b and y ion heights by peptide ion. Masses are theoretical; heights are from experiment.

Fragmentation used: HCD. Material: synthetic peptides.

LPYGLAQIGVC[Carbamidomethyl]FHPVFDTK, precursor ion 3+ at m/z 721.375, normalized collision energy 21
- 147.113 <0.03> (y1)
- 211.144 <0.13> (b2)
- 248.160 <0.96> (y2)
- 363.187 <0.01> (y3)
- 374.207 <0.08> (b3)
- 422.222 <0.02> (y7²⁺)
- 431.229 <0.07> (b4)
- 510.256 <0.02> (y4)
- 544.313 <0.09> (b5)
- 575.771 <0.04> (y9²⁺)
- 615.350 <0.07> (b6)
- 625.305 <0.02> (y10²⁺)
- 653.816 <0.16> (y11²⁺)
- 706.377 <0.19> (y6)
- 710.358 <0.13> (y12²⁺)
- 728.874 <0.18> (b13²⁺)
- 743.409 <0.06> (b7)
- 774.387 <0.10> (y13²⁺)
- 809.906 <0.24> (y14²⁺)
- 826.935 <0.03> (b15²⁺)
- 843.436 <0.03> (y7)
- 856.493 <0.07> (b8)
- 866.448 <0.04> (y15²⁺)
- 894.959 <0.21> (y16²⁺)
- 900.469 <0.01> (b16²⁺)
- 913.514 <0.03> (b9)
- 957.982 <1.00> (b17²⁺)
- 976.490 <0.26> (y17²⁺)
- 990.504 <0.02> (y8)
- 1012.583 <0.02> (b10)
- 1025.017 <0.06> (y18²⁺)
- 1150.535 <0.02> (y9)
- 1172.613 <0.01> (b11)
- 1319.682 <0.01> (b12)

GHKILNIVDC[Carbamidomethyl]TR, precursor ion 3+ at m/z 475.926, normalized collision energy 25
- 175.119 <0.01> (y1)
- 195.088 <0.07> (b2)
- 276.116 <0.02> (y4²⁺)
- 276.167 <0.02> (y2)
- 323.183 <0.01> (b3)
- 325.650 <0.08> (y5²⁺)
- 332.200 <0.05> (b6²⁺)
- 382.192 <0.03> (y6²⁺)
- 388.742 <0.27> (b7²⁺)
- 436.197 <0.17> (y3)
- 436.267 <0.04> (b4)
- 438.277 <0.09> (b8²⁺)
- 495.790 <0.04> (b9²⁺)
- 549.351 <0.08> (b5)
- 551.224 <1.00> (y4)
- 616.345 <0.10> (y10²⁺)
- 650.293 <0.76> (y5)
- 663.394 <0.14> (b6)
- 763.377 <0.09> (y6)
- 776.478 <0.13> (b7)
- 877.420 <0.02> (y7)

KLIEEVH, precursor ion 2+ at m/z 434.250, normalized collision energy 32
- 156.077 <1.00> (y1)
- 242.186 <0.07> (b2)
- 255.145 <0.30> (y2)
- 355.270 <0.03> (b3)
- 370.203 <0.02> (y6²⁺)
- 384.188 <0.11> (y3)
- 513.230 <0.18> (y4)
- 613.356 <0.03> (b5)
- 626.314 <0.38> (y5)
- 712.424 <0.04> (b6)
- 739.398 <0.22> (y6)

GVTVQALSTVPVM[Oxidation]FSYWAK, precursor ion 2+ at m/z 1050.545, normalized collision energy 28
- 147.113 <0.05> (y1)
- 218.150 <0.05> (y2)
- 258.145 <0.07> (b3)
- 357.213 <0.05> (b4)
- 556.309 <0.06> (b6)
- 654.325 <0.06> (y5)
- 669.393 <0.22> (b7)
- 756.425 <0.06> (b8)
- 1144.550 <1.00> (y9)
- 1243.618 <0.27> (y10)
- 1344.666 <0.46> (y11)
- 1431.698 <0.41> (y12)
- 1544.782 <0.17> (y13)
- 1615.819 <0.08> (y14)

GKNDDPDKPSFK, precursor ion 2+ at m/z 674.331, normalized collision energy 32
- 147.113 <0.15> (y1)
- 186.124 <0.49> (b2)
- 294.181 <0.13> (y2)
- 300.167 <0.11> (b3)
- 381.213 <0.06> (y3)
- 409.724 <0.04> (y7²⁺)
- 415.194 <0.22> (b4)
- 478.266 <0.78> (y4)
- 524.751 <0.03> (y9²⁺)
- 530.221 <0.66> (b5)
- 581.772 <0.29> (y10²⁺)
- 601.278 <0.02> (b11²⁺)
- 606.361 <0.44> (y5)
- 645.820 <0.07> (y11²⁺)
- 721.388 <0.04> (y6)
- 742.300 <0.17> (b7)
- 818.441 <1.00> (y7)
- 870.395 <0.14> (b8)
- 933.468 <0.21> (y8)
- 1048.495 <0.18> (y9)
- 1054.480 <0.05> (b10)
- 1162.537 <0.35> (y10)
- 1201.548 <0.07> (b11)

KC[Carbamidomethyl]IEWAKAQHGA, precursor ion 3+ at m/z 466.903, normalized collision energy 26
- 147.076 <0.25> (y2)
- 284.135 <0.29> (y3)
- 306.167 <0.17> (y6²⁺)
- 341.685 <0.10> (y7²⁺)
- 434.725 <0.20> (y8²⁺)
- 483.231 <0.51> (y5)
- 531.260 <0.21> (b4)
- 555.788 <0.29> (y10²⁺)
- 558.287 <0.13> (b9²⁺)
- 611.326 <0.37> (y6)
- 626.816 <0.29> (b10²⁺)
- 635.803 <1.00> (y11²⁺)
- 682.363 <0.20> (y7)
- 717.339 <0.17> (b5)
- 788.376 <0.24> (b6)
- 868.442 <0.10> (y8)
- 997.485 <0.11> (y9)